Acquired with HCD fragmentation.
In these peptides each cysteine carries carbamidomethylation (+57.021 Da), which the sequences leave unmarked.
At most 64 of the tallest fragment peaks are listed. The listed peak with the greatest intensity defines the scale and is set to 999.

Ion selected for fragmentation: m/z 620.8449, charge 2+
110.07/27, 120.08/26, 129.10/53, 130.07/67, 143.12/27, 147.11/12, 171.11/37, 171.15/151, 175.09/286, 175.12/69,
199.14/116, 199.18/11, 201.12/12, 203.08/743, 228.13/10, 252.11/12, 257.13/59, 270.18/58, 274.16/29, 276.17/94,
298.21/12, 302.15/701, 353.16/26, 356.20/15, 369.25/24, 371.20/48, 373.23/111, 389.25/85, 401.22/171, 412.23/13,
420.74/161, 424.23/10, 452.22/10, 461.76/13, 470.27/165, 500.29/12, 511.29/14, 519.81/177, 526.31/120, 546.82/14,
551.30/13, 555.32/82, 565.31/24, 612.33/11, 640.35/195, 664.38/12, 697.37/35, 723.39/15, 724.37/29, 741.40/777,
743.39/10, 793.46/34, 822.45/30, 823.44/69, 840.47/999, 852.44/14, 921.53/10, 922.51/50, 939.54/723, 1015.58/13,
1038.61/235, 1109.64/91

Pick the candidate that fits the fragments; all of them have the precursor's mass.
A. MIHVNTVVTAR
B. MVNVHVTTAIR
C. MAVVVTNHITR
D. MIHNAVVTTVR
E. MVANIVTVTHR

The answer is C, MAVVVTNHITR.

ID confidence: firm, 99%
Matched peaks: 110.07 is imm H | 143.12 is internal AV-CO | 171.11 is internal AV | 171.15 is internal VV-CO | 175.09 is a_2 | 175.12 is y_1 | 199.14 is internal VV | 201.12 is internal VT | 203.08 is b_2 | 252.11 is internal NH | 270.18 is internal AVV | 274.16 is a_3 | 276.17 is y_2 | 298.21 is internal VVV | 302.15 is b_3 | 353.16 is internal TNH | 369.25 is internal AVVV | 371.20 is y_6++ | 373.23 is a_4 | 389.25 is y_3 | 401.22 is b_4 | 412.23 is y_7-NH3++ | 420.74 is y_7++ | 452.22 is internal VTNH | 461.76 is y_8-NH3++ | 470.27 is y_8++ | 500.29 is b_5 | 511.29 is y_9-NH3++ | 519.81 is y_9++ | 526.31 is y_4 | 555.32 is y_10++ | 612.33 is precursor-NH3++ | 640.35 is y_5 | 697.37 is b_7-H2O | 723.39 is y_6-H2O | 724.37 is y_6-NH3 | 741.40 is y_6 | 822.45 is y_7-H2O | 823.44 is y_7-NH3 | 840.47 is y_7 | 852.44 is b_8 | 921.53 is y_8-H2O | 922.51 is y_8-NH3 | 939.54 is y_8 | 1038.61 is y_9 | 1109.64 is y_10